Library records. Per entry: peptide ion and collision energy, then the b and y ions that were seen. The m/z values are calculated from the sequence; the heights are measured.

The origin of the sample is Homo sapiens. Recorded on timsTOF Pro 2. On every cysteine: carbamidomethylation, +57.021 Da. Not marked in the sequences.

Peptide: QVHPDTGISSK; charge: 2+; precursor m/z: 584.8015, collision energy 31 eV
MZ 234.145 INT 164 "y2", MZ 321.177 INT 281 "y3", MZ 365.193 INT 753 "b3", MZ 434.261 INT 51 "y4", MZ 491.282 INT 129 "y5", MZ 577.273 INT 108 "b5", MZ 592.330 INT 290 "y6", MZ 678.321 INT 101 "b6", MZ 707.357 INT 210 "y7", MZ 735.342 INT 154 "b7",
MZ 804.410 INT 1000 "y8", MZ 848.426 INT 62 "b8", MZ 935.458 INT 65 "b9", MZ 941.469 INT 270 "y9", MZ 1022.490 INT 53 "b10"

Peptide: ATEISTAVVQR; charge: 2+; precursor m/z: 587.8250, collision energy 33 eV
MZ 302.135 INT 323 "b3", MZ 303.178 INT 333 "y2", MZ 402.246 INT 273 "y3", MZ 415.219 INT 146 "b4", MZ 501.314 INT 364 "y4", MZ 502.251 INT 293 "b5", MZ 572.352 INT 692 "y5", MZ 603.298 INT 404 "b6", MZ 673.399 INT 475 "y6", MZ 674.336 INT 187 "b7",
MZ 760.431 INT 1000 "y7", MZ 873.515 INT 227 "y8", MZ 1002.558 INT 263 "y9", MZ 1103.605 INT 56 "y10"

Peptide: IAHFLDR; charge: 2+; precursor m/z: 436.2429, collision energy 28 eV
MZ 290.146 INT 14 "y2", MZ 322.187 INT 79 "b3", MZ 403.230 INT 212 "y3", MZ 469.256 INT 37 "b4", MZ 550.298 INT 1000 "y4", MZ 582.340 INT 13 "b5", MZ 687.357 INT 284 "y5", MZ 697.367 INT 7 "b6", MZ 758.394 INT 182 "y6"

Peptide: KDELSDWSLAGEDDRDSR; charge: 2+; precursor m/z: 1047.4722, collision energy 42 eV
MZ 262.151 INT 1000 "y2", MZ 377.178 INT 667 "y3", MZ 533.279 INT 807 "y4", MZ 648.306 INT 947 "y5", MZ 688.315 INT 491 "b6", MZ 763.333 INT 193 "y6", MZ 874.394 INT 175 "b7", MZ 1145.547 INT 895 "b10"

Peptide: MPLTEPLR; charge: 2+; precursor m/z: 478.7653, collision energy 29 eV
MZ 288.203 INT 201 "y2", MZ 342.185 INT 180 "b3", MZ 385.256 INT 372 "y3", MZ 443.232 INT 78 "b4", MZ 514.298 INT 333 "y4", MZ 615.346 INT 1000 "y5", MZ 728.430 INT 609 "y6", MZ 782.412 INT 66 "b7", MZ 825.483 INT 420 "y7"

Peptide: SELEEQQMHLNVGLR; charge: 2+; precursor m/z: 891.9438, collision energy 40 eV
MZ 330.166 INT 403 "b3", MZ 345.224 INT 542 "y3", MZ 444.293 INT 986 "y4", MZ 459.209 INT 542 "b4", MZ 558.336 INT 1000 "y5", MZ 588.251 INT 500 "b5", MZ 671.420 INT 153 "y6", MZ 716.310 INT 278 "b6", MZ 808.479 INT 458 "y7", MZ 844.368 INT 667 "b7",
MZ 939.519 INT 333 "y8", MZ 975.409 INT 153 "b8", MZ 1067.578 INT 319 "y9", MZ 1112.468 INT 292 "b9", MZ 1324.679 INT 139 "y11"

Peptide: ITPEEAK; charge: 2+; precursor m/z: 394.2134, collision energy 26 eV
MZ 215.139 INT 88 "b2", MZ 218.150 INT 75 "y2", MZ 347.193 INT 132 "y3", MZ 476.235 INT 318 "y4", MZ 573.288 INT 1000 "y5", MZ 674.336 INT 312 "y6"

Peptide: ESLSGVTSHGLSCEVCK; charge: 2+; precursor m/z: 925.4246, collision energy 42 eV
MZ 474.219 INT 1000 "b5", MZ 535.254 INT 918 "y4", MZ 573.288 INT 735 "b6", MZ 952.423 INT 816 "y8", MZ 1277.561 INT 428 "y11", MZ 1376.630 INT 979 "y12"

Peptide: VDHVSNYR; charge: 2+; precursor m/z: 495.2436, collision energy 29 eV
MZ 338.182 INT 167 "y2", MZ 352.162 INT 453 "b3", MZ 451.230 INT 176 "b4", MZ 452.225 INT 195 "y3", MZ 538.262 INT 91 "b5", MZ 539.257 INT 1000 "y4", MZ 638.326 INT 984 "y5", MZ 775.385 INT 220 "y6", MZ 815.368 INT 85 "b7", MZ 890.411 INT 129 "y7"

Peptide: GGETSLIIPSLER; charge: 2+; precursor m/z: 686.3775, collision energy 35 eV
MZ 304.162 INT 287 "y2", MZ 345.140 INT 468 "b4", MZ 432.173 INT 415 "b5", MZ 545.257 INT 521 "b6", MZ 601.330 INT 1000 "y5", MZ 658.341 INT 426 "b7", MZ 714.414 INT 500 "y6", MZ 771.425 INT 213 "b8", MZ 827.499 INT 925 "y7", MZ 940.583 INT 564 "y8",
MZ 1027.615 INT 117 "y9"